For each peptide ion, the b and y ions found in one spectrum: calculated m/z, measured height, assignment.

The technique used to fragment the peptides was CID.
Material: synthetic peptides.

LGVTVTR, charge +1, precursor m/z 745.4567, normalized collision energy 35
270.181;31 "b3"
276.167;44 "y2"
371.229;100 "b4"
375.235;38 "y3"
470.297;91 "b5"
476.283;44 "y4"
571.345;34 "b6"
575.351;72 "y5"
632.373;34 "y6"

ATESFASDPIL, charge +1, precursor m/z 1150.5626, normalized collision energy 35
342.239;3 "y3"
389.167;1 "b4"
457.266;4 "y4"
536.235;6 "b5"
544.298;3 "y5"
607.272;13 "b6"
615.335;5 "y6"
694.304;9 "b7"
762.403;7 "y7"
809.331;100 "b8"
849.435;7 "y8"
906.384;3 "b9"
978.478;4 "y9"
1019.468;91 "b10"

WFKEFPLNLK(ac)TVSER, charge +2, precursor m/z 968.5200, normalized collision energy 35
334.155;3 "b2"
391.194;3 "y3"
462.250;3 "b3"
490.262;3 "y4"
591.293;24 "b4"
673.377;3 "y11 2+"
738.361;23 "b5"
761.415;7 "y6"
801.946;36 "y13 2+"
835.414;2 "b6"
874.499;9 "y7"
875.480;5 "y14 2+"
948.498;5 "b7"
988.542;7 "y8"
1062.541;2 "b8"
1101.626;4 "y9"
1175.625;3 "b9"
1198.679;100 "y10"
1345.730;48 "b10"
1446.778;2 "b11"
1474.790;22 "y12"
1545.846;5 "b12"
1602.885;2 "y13"
1761.921;2 "b14"

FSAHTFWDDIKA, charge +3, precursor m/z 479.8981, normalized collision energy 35
218.150;4 "y2"
235.108;9 "b2"
281.148;13 "y5 2+"
306.145;9 "b3"
331.234;52 "y3"
346.164;9 "b6 2+"
374.187;30 "y6 2+"
439.203;52 "b7 2+"
443.204;91 "b4"
446.261;35 "y4"
447.721;39 "y7 2+"
496.717;22 "b8 2+"
498.245;26 "y8 2+"
544.251;9 "b5"
554.230;65 "b9 2+"
561.288;39 "y5"
566.775;13 "y9 2+"
602.293;70 "y10 2+"
610.772;9 "b10 2+"
645.809;100 "y11 2+"
674.820;9 "b11 2+"
691.320;17 "b6"
747.367;26 "y6"

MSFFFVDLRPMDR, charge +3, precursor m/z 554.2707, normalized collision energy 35
219.080;5 "b2"
366.148;2 "b3"
394.216;30 "y6 2+"
451.729;4 "y7 2+"
501.263;8 "y8 2+"
513.217;2 "b4"
518.239;4 "y4"
572.286;2 "b9 2+"
574.798;28 "y9 2+"
648.332;24 "y10 2+"
721.866;100 "y11 2+"
765.382;79 "y12 2+"
874.380;4 "b7"

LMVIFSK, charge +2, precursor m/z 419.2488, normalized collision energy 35
245.132;30 "b2"
344.200;6 "b3"
381.213;4 "y3"
457.284;1 "b4"
494.297;15 "y4"
593.366;100 "y5"
724.406;8 "y6"

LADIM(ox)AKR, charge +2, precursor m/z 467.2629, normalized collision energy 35
175.119;45 "y1"
185.128;17 "b2"
261.147;4 "y4 2+"
300.155;36 "b3"
303.214;11 "y2"
317.689;46 "y5 2+"
374.251;20 "y3"
375.202;100 "y6 2+"
380.207;6 "b7 2+"
410.721;56 "y7 2+"
413.239;18 "b4"
521.286;35 "y4"
560.275;5 "b5"
631.312;5 "b6"
634.370;31 "y5"
749.397;52 "y6"
759.407;7 "b7"
820.435;6 "y7"

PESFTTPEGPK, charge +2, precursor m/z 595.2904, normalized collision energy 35
227.103;24 "b2"
301.187;8 "y3"
314.135;10 "b3"
314.669;1 "y6 2+"
461.203;5 "b4"
527.282;22 "y5"
562.251;4 "b5"
628.330;20 "y6"
663.298;3 "b6"
729.378;34 "y7"
876.446;21 "y8"
889.394;4 "b8"
946.415;3 "b9"
963.478;100 "y9"
1092.521;11 "y10"

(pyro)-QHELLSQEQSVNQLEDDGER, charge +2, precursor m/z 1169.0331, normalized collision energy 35
361.183;17 "y3"
378.141;27 "b3"
476.210;17 "y4"
491.225;57 "b4"
591.237;19 "y5"
604.309;32 "b5"
691.341;6 "b6"
720.279;24 "y6"
819.400;12 "b7"
833.364;32 "y7"
867.382;1 "y15 2+"
931.432;2 "b16 2+"
948.442;34 "b8"
961.422;14 "y8"
980.466;2 "y17 2+"
1044.988;1 "y18 2+"
1075.465;100 "y9"
1076.501;70 "b9"
1174.533;8 "y10"
1261.566;66 "y11"
1262.601;29 "b11"
1376.644;13 "b12"
1389.624;24 "y12"
1504.703;19 "b13"
1518.667;35 "y13"
1617.787;17 "b14"
1646.725;12 "y14"
1733.757;60 "y15"
1746.829;13 "b15"
1846.841;15 "y16"
1861.856;10 "b16"
1959.925;8 "y17"
1976.883;14 "b17"

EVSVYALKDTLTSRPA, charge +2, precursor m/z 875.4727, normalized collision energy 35
316.150;2 "b3"
343.209;4 "y3"
415.219;4 "b4"
430.241;6 "y4"
430.727;2 "y8 2+"
445.753;2 "b8 2+"
531.289;16 "y5"
551.317;1 "y10 2+"
553.790;2 "b10 2+"
578.282;2 "b5"
586.835;7 "y11 2+"
610.332;5 "b11 2+"
644.373;12 "y6"
649.319;4 "b6"
668.367;19 "y12 2+"
704.372;6 "b13 2+"
717.901;12 "y13 2+"
745.420;37 "y7"
761.417;35 "y14 2+"
762.403;15 "b7"
782.422;100 "b14 2+"
810.951;10 "y15 2+"
830.949;63 "b15 2+"
860.447;54 "y8"
890.498;2 "b8"
988.542;51 "y9"
1005.525;16 "b9"
1101.626;32 "y10"
1106.573;5 "b10"
1172.663;31 "y11"
1219.657;7 "b11"
1335.727;25 "y12"
1434.795;2 "y13"
1521.827;2 "y14"
1563.838;2 "b14"

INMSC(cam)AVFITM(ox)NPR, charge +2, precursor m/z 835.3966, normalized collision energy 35
272.172;13 "y2"
359.175;8 "b3"
386.215;15 "y3"
446.207;5 "b4"
497.263;8 "y8 2+"
532.781;8 "y9 2+"
533.250;15 "y4"
606.237;10 "b5"
612.797;8 "y10 2+"
634.298;67 "y5"
656.313;5 "y11 2+"
677.275;26 "b6"
721.833;21 "y12 2+"
747.382;38 "y6"
776.343;46 "b7"
894.450;100 "y7"
923.411;23 "b8"
993.519;36 "y8"
1036.495;38 "b9"
1064.556;26 "y9"
1137.543;10 "b10"
1224.586;10 "y10"
1284.578;18 "b11"
1311.618;8 "y11"
1398.621;10 "b12"
1495.674;10 "b13"

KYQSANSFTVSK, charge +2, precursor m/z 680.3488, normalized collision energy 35
234.145;17 "y2"
292.166;20 "b2"
333.213;13 "y3"
391.706;3 "y7 2+"
420.224;11 "b3"
427.224;3 "y8 2+"
434.261;17 "y4"
470.740;3 "y9 2+"
507.256;11 "b4"
514.246;8 "b9 2+"
534.770;3 "y10 2+"
563.780;7 "b10 2+"
578.293;17 "b5"
607.296;25 "b11 2+"
616.301;58 "y11 2+"
668.361;14 "y6"
692.336;5 "b6"
779.368;8 "b7"
782.404;37 "y7"
853.441;26 "y8"
926.437;16 "b8"
940.473;100 "y9"
1027.484;20 "b9"
1068.532;63 "y10"
1126.553;45 "b10"
1213.585;26 "b11"
1231.595;99 "y11"

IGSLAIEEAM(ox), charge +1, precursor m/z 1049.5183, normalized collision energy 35
442.266;8 "b5"
495.176;13 "y4"
555.350;10 "b6"
608.260;20 "y5"
679.297;7 "y6"
684.393;19 "b7"
792.381;7 "y7"
813.435;22 "b8"
879.413;6 "y8"
884.472;100 "b9"
936.434;2 "y9"

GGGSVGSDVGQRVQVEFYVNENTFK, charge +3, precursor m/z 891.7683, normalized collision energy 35
294.181;2 "y2"
358.172;6 "b5"
376.682;3 "y6 2+"
395.229;3 "y3"
415.194;1 "b6"
502.226;2 "b7"
507.748;2 "y8 2+"
509.272;7 "y4"
529.255;4 "b12 2+"
578.789;9 "b13 2+"
581.282;7 "y9 2+"
617.253;4 "b8"
638.314;5 "y5"
642.818;12 "b14 2+"
645.804;6 "y10 2+"
692.352;18 "b15 2+"
695.338;6 "y11 2+"
716.321;11 "b9"
752.357;33 "y6"
756.874;27 "b16 2+"
759.367;7 "y12 2+"
773.342;5 "b10"
808.901;6 "y13 2+"
830.408;40 "b17 2+"
851.426;34 "y7"
901.401;3 "b11"
911.940;10 "b18 2+"
950.981;12 "y15 2+"
961.474;27 "b19 2+"
979.492;53 "y16 2+"
1014.489;33 "y8"
1018.495;5 "b20 2+"
1029.026;21 "y17 2+"
1057.502;8 "b12"
1083.016;16 "b21 2+"
1086.540;21 "y18 2+"
1130.056;28 "y19 2+"
1140.038;6 "b22 2+"
1156.571;10 "b13"
1158.566;100 "y20 2+"
1161.557;33 "y9"
1190.562;9 "b23 2+"
1208.101;21 "y21 2+"
1251.617;4 "y22 2+"
1264.096;10 "b24 2+"
1280.127;2 "y23 2+"
1284.629;3 "b14"
1290.600;29 "y10"
1383.698;3 "b15"
1389.668;10 "y11"
1517.727;7 "y12"
1616.796;2 "y13"